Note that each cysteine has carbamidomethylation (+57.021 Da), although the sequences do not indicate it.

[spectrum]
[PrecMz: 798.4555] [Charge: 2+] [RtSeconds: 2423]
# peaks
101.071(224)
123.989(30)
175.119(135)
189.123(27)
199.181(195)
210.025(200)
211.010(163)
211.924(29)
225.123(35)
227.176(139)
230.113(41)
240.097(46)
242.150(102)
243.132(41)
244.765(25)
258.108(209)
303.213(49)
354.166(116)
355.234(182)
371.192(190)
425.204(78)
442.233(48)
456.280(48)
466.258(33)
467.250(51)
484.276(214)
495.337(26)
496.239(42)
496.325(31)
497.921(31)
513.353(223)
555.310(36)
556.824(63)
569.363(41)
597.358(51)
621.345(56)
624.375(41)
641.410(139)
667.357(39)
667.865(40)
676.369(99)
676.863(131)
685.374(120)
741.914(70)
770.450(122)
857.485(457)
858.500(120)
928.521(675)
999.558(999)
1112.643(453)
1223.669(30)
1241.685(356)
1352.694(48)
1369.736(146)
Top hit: LLQELAASEQPLKR
ID confidence: secure, 99%
Competing matches: none found
Monoisotopic mass: 1594.9043 Da | Precursor error: -4.9 ppm | Explained intensity: 86% | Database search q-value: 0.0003 | Precursor neutral mass: 1594.896 Da | Order not fixed by the main ion series: P11-L12
Assignments:
y1	175.12
y2	303.21
y4	513.35
y5	641.41
y6	770.45
y7	857.49
y8	928.52
y9	999.56
y10	1112.64
y10(2+)	556.82
y11	1241.69
y11(2+)	621.35
y12	1369.74
y12(2+)	685.37
y13(2+)	741.91
b2	227.18
b3	355.23
b4	484.28
b5	597.36
y4-H2O	495.34
y4-NH3	496.33
y5-NH3	624.38
y11-H2O	1223.67
y12-H2O(2+)	676.37
y12-NH3(2+)	676.86
b4-NH3	467.25
a2	199.18
a4	456.28
a5	569.36
int. EL-H2O	225.12
int. AAS	230.11
int. QE-H2O	240.10
int. LQ	242.15
int. EL	243.13
int. QE	258.11
int. LQE	371.19
int. QELA	442.23
immonium Q	101.07

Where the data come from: Protease: trypsin. Acquisition: HCD on Q Exactive.